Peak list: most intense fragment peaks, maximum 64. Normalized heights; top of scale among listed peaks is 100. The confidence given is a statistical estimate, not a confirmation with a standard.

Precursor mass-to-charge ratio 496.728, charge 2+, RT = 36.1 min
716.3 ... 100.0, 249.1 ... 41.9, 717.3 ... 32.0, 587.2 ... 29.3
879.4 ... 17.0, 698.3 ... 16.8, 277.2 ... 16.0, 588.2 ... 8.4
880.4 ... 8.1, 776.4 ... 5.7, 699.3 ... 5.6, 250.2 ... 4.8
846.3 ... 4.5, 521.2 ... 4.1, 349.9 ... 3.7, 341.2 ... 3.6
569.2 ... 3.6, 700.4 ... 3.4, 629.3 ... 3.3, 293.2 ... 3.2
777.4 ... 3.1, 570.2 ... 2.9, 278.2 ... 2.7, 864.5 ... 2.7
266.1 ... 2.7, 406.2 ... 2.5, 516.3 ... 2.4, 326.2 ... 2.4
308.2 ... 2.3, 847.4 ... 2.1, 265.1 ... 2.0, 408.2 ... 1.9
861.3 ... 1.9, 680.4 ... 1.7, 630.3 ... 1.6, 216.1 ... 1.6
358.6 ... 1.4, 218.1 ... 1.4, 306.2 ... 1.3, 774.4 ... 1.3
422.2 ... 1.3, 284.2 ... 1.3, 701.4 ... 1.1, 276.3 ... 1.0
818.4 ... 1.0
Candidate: LYEDMGHK
Posterior probability: 99%
Close rivals: -
Calculated mass: 991.4433 Da; Share of listed intensity explained: 81%; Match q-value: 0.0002; Protein: Dephospho-CoA kinase (coaE, Q6MIK8); Residues: 101-108; Taxon: Bdellovibrio bacteriovorus; Precursor neutral mass: 991.441 Da; Residues whose order the peaks leave open: G6-H7
Peak annotations:
  716.3 y6
  249.1 a2
  717.3 y6 iso1
  587.2 y5
  879.4 y7
  698.3 y6-H2O
  277.2 b2
  588.2 y5 iso1
  880.4 y7 iso1
  846.3 b7
  521.2 b4
  341.2 y3
  569.2 y5-H2O
  266.1 y2-H2O
  406.2 b3
  847.4 b7 iso1

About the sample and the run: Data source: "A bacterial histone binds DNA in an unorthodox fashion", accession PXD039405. Sample conditions: organism: Bdellovibrio bacteriovorus; material: cells; extract: sucrose gradient top fraction (soluble cytosolic proteins); method: LTQ Orbitrap Velos, CID, 120 min stepped gradient. Protein digestion was performed with trypsin. Fragmentation used: CID. Fragment masses are of low resolution, good to about 0.5 m/z.